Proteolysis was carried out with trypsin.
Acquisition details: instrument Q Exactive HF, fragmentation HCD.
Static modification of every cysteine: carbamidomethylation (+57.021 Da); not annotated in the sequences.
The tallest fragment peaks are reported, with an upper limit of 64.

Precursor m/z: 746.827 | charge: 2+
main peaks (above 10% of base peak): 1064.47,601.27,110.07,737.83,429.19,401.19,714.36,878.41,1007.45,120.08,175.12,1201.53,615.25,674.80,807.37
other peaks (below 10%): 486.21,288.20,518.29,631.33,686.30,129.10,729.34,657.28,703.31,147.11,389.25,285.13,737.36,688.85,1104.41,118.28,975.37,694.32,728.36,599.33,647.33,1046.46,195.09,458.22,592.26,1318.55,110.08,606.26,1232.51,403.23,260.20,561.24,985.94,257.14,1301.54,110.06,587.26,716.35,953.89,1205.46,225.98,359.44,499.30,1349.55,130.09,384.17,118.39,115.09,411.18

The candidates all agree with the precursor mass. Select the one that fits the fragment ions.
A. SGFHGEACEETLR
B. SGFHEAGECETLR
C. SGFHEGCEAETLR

SGFHGEACEETLR (A). A count of matched b and y ions gives 21 for A, 16 for B and 16 for C.

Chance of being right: 0.99
Interpreted peaks: 175.12 [y1] | 288.20 [y2] | 389.25 [y3] | 518.29 [y4] | 647.33 [y5] | 807.37 [y6] | 878.41 [y7] | 1007.45 [y8] | 1064.47 [y9] | 1201.53 [y10] | 601.27 [y10^2] | 674.80 [y11^2] | 703.31 [y12^2] | 429.19 [b4] | 486.21 [b5] | 615.25 [b6] | 686.30 [b7] | 975.37 [b9] | 1104.41 [b10] | 1205.46 [b11] | 1318.55 [b12] | 1046.46 [y9-H2O] | 592.26 [y10-H2O^2] | 411.18 [b4-H2O] | 401.19 [a4] | 458.22 [a5] | 587.26 [a6] | 737.83 [precursor-H2O^2] | 195.09 [internal HG] | 257.14 [internal FH-CO] | 285.13 [internal FH] | 110.07 [imm(H)] | 120.08 [imm(F)]